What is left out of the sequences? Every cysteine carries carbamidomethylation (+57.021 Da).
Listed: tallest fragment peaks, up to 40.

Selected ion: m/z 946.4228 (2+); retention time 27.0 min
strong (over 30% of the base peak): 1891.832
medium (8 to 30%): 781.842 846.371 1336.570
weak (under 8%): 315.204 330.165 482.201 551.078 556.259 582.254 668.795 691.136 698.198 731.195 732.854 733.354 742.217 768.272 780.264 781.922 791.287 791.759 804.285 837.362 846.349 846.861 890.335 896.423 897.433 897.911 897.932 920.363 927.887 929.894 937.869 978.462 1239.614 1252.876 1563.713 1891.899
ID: SLEPEPQQSLEDGS[Phospho]PAK (confidence 85%) or something else (confidence 15%)
Formula: C76H123N20O34P | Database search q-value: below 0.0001 | Protein match: Protein HID1 (HID1, Q8IV36) | Protein's organism: Homo sapiens
Labelled peaks: 315.20 y3; 482.20 y4; 1336.57 y12; 668.80 y12 2+; 781.84 y14 2+; 846.37 y15 2+; 330.17 b3; 556.26 b5; 732.85 y14-H3PO4 2+; 837.36 y15-H2O 2+; 978.46 b9-H2O; 897.43 p-H3PO4 2+; 1891.83 p; 733.35 y14-H3PO4 2+ 13C; 897.93 p-H3PO4 2+ 13C

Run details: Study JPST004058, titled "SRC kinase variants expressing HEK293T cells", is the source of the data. Taxonomy: Homo sapiens. Conditions of this sample: strain: HEK293T; material: cell lysate; extract: TiO2 phosphopeptide enrichment. Protease used: trypsin.